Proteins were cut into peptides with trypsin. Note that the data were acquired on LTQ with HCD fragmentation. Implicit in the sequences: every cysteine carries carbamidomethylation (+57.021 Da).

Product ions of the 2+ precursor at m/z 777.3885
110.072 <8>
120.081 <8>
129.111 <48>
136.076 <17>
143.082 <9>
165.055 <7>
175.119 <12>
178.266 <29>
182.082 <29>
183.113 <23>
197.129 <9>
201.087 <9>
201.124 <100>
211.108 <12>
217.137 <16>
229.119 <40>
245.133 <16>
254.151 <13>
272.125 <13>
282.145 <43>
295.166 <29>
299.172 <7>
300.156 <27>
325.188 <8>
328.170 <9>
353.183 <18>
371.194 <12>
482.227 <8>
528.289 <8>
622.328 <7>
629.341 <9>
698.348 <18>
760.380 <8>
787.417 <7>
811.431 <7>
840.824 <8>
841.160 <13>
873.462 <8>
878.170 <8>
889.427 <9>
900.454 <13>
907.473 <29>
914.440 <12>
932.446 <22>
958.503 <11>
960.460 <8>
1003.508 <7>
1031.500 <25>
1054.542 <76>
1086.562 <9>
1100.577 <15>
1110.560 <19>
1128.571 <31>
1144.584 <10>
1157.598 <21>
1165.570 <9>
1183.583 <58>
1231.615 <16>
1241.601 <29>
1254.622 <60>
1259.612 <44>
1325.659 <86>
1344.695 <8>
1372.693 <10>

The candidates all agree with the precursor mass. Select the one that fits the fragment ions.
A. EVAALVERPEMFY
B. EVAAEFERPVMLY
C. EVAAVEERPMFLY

Option: B; peptide: EVAAEFERPVMLY. Matched b and y ions by option: 8 for A, 15 for B and 10 for C.

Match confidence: almost certain
What each peak is: 201.124 (a2), 1325.659 (y11), 1054.542 (y8), 1254.622 (y10), 1183.583 (y9), 1259.612 (b11), 282.145 (b3-H2O), 229.119 (b2), 1128.571 (b10), 182.082 (y1), 295.166 (y2), 907.473 (y7), 1241.601 (b11-H2O), 300.156 (b3), 932.446 (b8), 1110.560 (b10-H2O), 353.183 (b4-H2O), 136.076 (Imm-Y), 245.133 (int(ML)), 217.137 (int(ML-CO)), 1231.615 (a11), 1100.577 (a10), 272.125 (int(AAE)), 211.108 (b2-H2O), 914.440 (b8-H2O), 371.194 (b4), 1372.693 (b12), 197.129 (int(PV)), 201.087 (int(AE)), 328.170 (int(PVM)), 1165.570 (y9-H2O), 143.082 (int(AA)), 1344.695 (a12), 120.081 (Imm-F), 482.227 (b5-H2O), 622.328 (y5)